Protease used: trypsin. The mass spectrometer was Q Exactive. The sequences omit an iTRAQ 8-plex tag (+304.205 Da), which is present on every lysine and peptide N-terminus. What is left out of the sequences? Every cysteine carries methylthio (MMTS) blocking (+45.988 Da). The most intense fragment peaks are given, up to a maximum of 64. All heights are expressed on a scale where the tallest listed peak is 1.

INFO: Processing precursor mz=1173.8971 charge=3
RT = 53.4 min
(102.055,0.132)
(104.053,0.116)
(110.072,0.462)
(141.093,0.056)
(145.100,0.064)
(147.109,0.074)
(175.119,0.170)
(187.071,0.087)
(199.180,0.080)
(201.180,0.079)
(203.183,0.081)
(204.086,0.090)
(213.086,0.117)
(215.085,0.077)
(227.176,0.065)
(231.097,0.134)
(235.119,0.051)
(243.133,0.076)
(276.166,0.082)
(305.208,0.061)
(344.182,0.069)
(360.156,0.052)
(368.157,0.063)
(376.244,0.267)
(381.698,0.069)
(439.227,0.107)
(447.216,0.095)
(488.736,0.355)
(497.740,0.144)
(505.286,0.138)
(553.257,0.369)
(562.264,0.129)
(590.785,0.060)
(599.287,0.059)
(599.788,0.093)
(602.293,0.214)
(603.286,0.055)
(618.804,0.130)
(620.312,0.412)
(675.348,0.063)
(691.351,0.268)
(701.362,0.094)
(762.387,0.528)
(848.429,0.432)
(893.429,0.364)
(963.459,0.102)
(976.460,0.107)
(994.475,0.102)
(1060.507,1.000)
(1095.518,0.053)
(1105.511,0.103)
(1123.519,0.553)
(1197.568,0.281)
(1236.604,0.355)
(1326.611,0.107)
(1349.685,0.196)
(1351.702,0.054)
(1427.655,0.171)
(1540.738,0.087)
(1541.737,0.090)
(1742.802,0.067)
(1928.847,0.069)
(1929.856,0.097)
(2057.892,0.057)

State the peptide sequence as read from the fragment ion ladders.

The neutral mass of the precursor (m/z 1173.8971, 3+) is 3518.669 Da.

y ions read from the C-terminal end; the starting point is water plus a proton (19.018):
y1 175.119: +156.101 = R
y2 276.166: +101.047 = T
y3 439.227: +163.061 = Y
y4 602.293: +163.066 = Y
y5 701.362: +99.069 = V
y6 848.429: +147.067 = F
y7 963.459: +115.030 = D
y8 1060.507: +97.048 = P
y9 1197.568: +137.061 = H
y10 1326.611: +129.043 = E
y11 1427.655: +101.044 = T
y12 1540.738: +113.083 = L/I
y14 1742.802: +202.064 = a gap that fits A + M, or D + S (order open)
y16 1928.847: +186.045 = a gap that fits A + D, or E + G (order open)
y17 2057.892: +129.045 = E
Spacing between the final y ion and MH+: 1461.78 = an unassigned stretch

The b series is read from the N-terminus and starts from a proton (1.007):
b1 376.244: +375.237 = A with the terminal +304.21
b2 505.286: +129.042 = E
b3 620.312: +115.026 = D
b4 691.351: +71.039 = A
b5 762.387: +71.036 = A
b6 893.429: +131.042 = M
b7 994.475: +101.046 = T
b8 1123.519: +129.044 = E
b9 1236.604: +113.085 = L/I
b10 1349.685: +113.081 = L/I

The complement of y 2057.892 lies 113.11 from b 1349.685: L/I

Putting the steps together: AEDAAMTELLLE(186.045 Da)(202.064 Da)LTEHPDFVYYTR. This is not a full sequence. I and L are not distinguished.

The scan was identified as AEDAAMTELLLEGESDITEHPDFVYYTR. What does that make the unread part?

Gap 186.045 -> GE (186.064)
Gap 202.064 -> SD (202.059)
The whole peptide comes to 3518.671 Da, against 3518.669 measured.

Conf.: firm
Identified fragments: y8+ = 1060.51 | b8+ = 1123.52 | b5+ = 762.39 | Imm-H = 110.07 | y6+ = 848.43 | b3+ = 620.31 | b6+ = 893.43 | b9+ = 1236.60 | y9+ = 1197.57 | b4+ = 691.35 | b1+ = 376.24 | y4+ = 602.29 | b10+ = 1349.69 | y11+ = 1427.66 | y1+ = 175.12 | b2+ = 505.29 | TE internal = 231.10 | Imm-E = 102.06 | PD internal = 213.09 | Imm-M = 104.05 | y10+ = 1326.61 | b7-H2O+ = 976.46 | y3+ = 439.23 | b8-H2O+ = 1105.51 | y7+ = 963.46 | b7+ = 994.48 | y16+ 13C = 1929.86 | y5+ = 701.36 | y12+ 13C = 1541.74 | DA internal = 187.07 | y12+ = 1540.74 | y2+ = 276.17 | LL-CO internal = 199.18 | EL internal = 243.13 | TEL internal = 344.18 | y16+ = 1928.85 | y14+ = 1742.80 | LL internal = 227.18 | TEH internal = 368.16 | y9-NH3++ = 590.79 | y9++ = 599.29 | y17+ = 2057.89 | PDF internal = 360.16 | HP internal = 235.12